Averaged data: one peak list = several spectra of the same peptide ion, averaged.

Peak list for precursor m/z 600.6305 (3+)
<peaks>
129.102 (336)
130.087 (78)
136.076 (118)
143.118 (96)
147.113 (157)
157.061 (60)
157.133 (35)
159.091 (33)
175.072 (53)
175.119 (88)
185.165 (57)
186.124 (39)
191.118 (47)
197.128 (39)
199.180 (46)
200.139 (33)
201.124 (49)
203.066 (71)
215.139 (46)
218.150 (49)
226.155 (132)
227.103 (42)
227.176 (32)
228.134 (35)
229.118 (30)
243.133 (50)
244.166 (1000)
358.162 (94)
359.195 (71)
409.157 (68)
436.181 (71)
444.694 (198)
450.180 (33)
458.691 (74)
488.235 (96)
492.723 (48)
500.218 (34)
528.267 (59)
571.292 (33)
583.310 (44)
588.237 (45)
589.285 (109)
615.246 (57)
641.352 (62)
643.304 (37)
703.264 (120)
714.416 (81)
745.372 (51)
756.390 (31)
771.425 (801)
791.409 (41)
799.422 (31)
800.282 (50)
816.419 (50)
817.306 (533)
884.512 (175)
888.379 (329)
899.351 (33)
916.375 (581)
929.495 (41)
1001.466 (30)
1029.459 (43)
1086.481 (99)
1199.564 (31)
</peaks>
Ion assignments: 147.113 (y1); 244.166 (y2); 359.195 (y3); 488.235 (y4); 771.425 (y7); 884.512 (y8); 203.066 (b2); 588.237 (b5); 703.264 (b6); 817.306 (b7); 409.157 (b7++); 916.375 (b8); 458.691 (b8++); 1029.459 (b9); 1086.481 (b10); 1199.564 (b11); 129.102 (y1-H2O); 130.087 (y1-NH3); 226.155 (y2-H2O); 583.310 (y5-H2O); 800.282 (b7-NH3); 899.351 (b8-NH3); 450.180 (b8-NH3++); 175.072 (a2); 888.379 (a8); 1001.466 (a9); 199.180 (int LL-CO); 215.139 (int LE-CO); 227.176 (int LL); 243.133 (int LE); 358.162 (int LED); 500.218 (int NRN(deam)N)
Candidates, best first:
1) SDDNRN(deam)NVIGLLEDPK: 0.70
2) SDDN(deam)RNNVIGLLEDPK: 0.20
3) SDDNRNN(deam)VIGLLEDPK: 0.10
From protein: Tryptophan--tRNA ligase (trpS, P00954)

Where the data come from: Sample organism: Escherichia coli. Fragmentation mode: HCD.